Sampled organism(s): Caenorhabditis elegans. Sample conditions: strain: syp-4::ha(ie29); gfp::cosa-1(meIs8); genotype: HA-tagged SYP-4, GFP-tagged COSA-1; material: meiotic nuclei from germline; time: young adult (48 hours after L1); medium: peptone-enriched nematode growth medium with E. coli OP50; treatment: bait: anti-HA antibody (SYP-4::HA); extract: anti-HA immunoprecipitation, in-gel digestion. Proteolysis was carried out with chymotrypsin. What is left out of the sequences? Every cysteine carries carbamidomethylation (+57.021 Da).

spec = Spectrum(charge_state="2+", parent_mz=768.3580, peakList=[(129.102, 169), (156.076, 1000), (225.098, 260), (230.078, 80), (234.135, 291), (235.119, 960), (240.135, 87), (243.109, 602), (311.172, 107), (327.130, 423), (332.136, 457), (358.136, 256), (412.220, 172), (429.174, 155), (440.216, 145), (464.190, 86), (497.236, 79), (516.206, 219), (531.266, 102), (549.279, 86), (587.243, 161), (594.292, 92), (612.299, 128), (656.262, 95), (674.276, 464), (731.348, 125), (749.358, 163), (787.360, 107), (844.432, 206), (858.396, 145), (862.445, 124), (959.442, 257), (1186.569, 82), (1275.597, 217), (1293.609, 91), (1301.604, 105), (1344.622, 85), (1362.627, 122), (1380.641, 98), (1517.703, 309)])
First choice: HPDNITAISASADSH
Probability correct: 0.99
Formula: C63H98N20O25
Monoisotopic mass: 1534.7012 Da
Mass error: +0.2 ppm
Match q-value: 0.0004
Observed mass: 1534.701 Da
Cleavage: one end was not made by the enzyme
Order not shown by the fragments: H1-P2
Matched peaks: 156.076 -> y1, 243.109 -> y2, 358.136 -> y3, 429.174 -> y4, 516.206 -> y5, 587.243 -> y6, 674.276 -> y7, 787.360 -> y8, 858.396 -> y9, 959.442 -> y10, 1186.569 -> y12, 1301.604 -> y13, 235.119 -> b2, 464.190 -> b4, 749.358 -> b7, 862.445 -> b8, 1293.609 -> b13, 1380.641 -> b14, 225.098 -> y2-H2O, 656.262 -> y7-H2O, 332.136 -> b3-H2O, 731.348 -> b7-H2O, 844.432 -> b8-H2O, 1275.597 -> b13-H2O, 1362.627 -> b14-H2O, 230.078 -> int DN, 327.130 -> int PDN, 440.216 -> int PDNI, 612.299 -> int PDNITA